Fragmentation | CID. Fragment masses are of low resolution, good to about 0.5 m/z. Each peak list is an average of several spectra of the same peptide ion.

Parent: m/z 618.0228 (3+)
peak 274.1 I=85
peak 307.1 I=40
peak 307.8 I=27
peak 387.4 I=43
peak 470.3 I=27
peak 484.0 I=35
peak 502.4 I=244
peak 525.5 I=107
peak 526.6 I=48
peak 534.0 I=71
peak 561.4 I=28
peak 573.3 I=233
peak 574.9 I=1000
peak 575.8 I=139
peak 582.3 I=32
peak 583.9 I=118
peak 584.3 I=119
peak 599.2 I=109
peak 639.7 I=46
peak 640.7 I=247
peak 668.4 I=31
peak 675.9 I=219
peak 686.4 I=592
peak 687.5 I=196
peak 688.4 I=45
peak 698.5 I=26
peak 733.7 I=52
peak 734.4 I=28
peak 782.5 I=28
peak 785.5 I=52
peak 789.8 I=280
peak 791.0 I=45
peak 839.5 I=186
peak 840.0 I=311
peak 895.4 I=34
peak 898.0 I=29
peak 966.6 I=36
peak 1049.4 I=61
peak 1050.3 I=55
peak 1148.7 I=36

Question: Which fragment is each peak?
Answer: y2 +VR = 274.1, y3 +L = 387.4, y4 +D = 502.4, y5 +A = 573.3, y6 +I = 686.4, y7 +V = 785.5, b7 = 782.5, b8 +L = 895.4, b9 +A = 966.6, b9++ = 484.0, b11++ +TV = 584.3, b12++ +I = 640.7, b13++ +A = 675.9, b15++ +DL = 789.8, b16++ +V = 839.5, y6-H2O = 668.4, y9-H2O++ = 470.3, y13-H2O++ = 698.5, b10-H2O++ = 525.5, b11-H2O = 1148.7, b11-H2O++ = 574.9, y6 13C = 687.5

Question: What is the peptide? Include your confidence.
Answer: NPQVTELLATVIADLVR (99%)

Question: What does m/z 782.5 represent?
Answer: m/z 782.5 represents b7, namely the first 7 residues (NPQVTEL), charge 1+.